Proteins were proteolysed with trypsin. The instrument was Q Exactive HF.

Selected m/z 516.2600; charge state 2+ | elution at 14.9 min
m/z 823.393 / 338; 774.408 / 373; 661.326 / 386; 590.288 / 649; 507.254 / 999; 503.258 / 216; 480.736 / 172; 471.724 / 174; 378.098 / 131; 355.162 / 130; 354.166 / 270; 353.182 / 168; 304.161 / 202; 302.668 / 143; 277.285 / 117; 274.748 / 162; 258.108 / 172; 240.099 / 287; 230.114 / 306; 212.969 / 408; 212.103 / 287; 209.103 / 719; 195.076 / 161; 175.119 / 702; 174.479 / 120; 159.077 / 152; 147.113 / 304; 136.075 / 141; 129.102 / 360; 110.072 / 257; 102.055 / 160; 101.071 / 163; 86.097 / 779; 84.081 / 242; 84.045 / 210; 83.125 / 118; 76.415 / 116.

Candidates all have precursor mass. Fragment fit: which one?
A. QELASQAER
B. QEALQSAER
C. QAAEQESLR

A
The matched b and y ions number 7 for A, 5 for B and 1 for C.

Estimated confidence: 0.99
Peaks accounted for:
175.12	y1 +R
304.16	y2 +E
503.26	y4 +QA
590.29	y5 +S
661.33	y6 +A
774.41	y7 +L
258.11	b2 +QE
240.10	b2-H2O
353.18	b3-H2O
354.17	b3-NH3
101.07	a1
230.11	a2
507.25	precursor-H2O^2
159.08	int. AS
84.05	imm(E-H2O)
86.10	imm(L/I)
102.06	imm(E)